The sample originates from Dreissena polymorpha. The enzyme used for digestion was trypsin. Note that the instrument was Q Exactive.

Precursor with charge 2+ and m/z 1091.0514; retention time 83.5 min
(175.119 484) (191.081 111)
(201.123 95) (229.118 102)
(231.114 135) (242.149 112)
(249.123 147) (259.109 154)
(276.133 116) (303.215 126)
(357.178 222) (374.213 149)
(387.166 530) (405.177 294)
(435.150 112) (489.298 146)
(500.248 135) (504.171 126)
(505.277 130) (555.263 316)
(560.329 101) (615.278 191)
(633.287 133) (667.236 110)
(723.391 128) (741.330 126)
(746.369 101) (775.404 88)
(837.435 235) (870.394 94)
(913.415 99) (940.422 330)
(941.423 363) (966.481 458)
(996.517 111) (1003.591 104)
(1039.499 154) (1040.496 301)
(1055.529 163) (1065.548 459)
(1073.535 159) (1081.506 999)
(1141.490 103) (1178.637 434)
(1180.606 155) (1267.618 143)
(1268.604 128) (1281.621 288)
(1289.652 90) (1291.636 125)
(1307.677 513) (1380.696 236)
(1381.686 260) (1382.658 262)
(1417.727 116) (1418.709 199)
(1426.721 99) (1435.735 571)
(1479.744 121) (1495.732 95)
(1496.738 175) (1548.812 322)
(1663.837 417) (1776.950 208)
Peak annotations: y11 1435.735, b3-H2O 387.166, y10 1307.677, y1 175.119, y8 1065.548, y7 966.481, y9 1178.637, y13 1663.837, y12 1548.812, b3 405.177, y6 837.435, int. QLD 357.178, y14 1776.950, y11-NH3 1418.709, b5-H2O 615.278, b2-H2O 259.109, a2 249.123, y3 489.298, b4-H2O 500.248, b5 633.287, y5 723.391, y2 303.215, y11-H2O 1417.727, int. FQ 276.133, int. QL 242.149, int. LD 229.118, b6 746.369, y4 560.329, int. LD-CO 201.123, y10-H2O 1289.652
Hits:
1) EFQLDLQELVENYAWKR - 0.99
Modified residues: none
Formula: C100H149N25O30
Cleavages seen: 14 of 16
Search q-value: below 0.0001
Protein: Uncharacterized protein (DPMN_138111, A0A9D4JGZ5)
Position in protein: 5-21
Species: Dreissena polymorpha
Residues whose order the peaks leave open: E1-Q3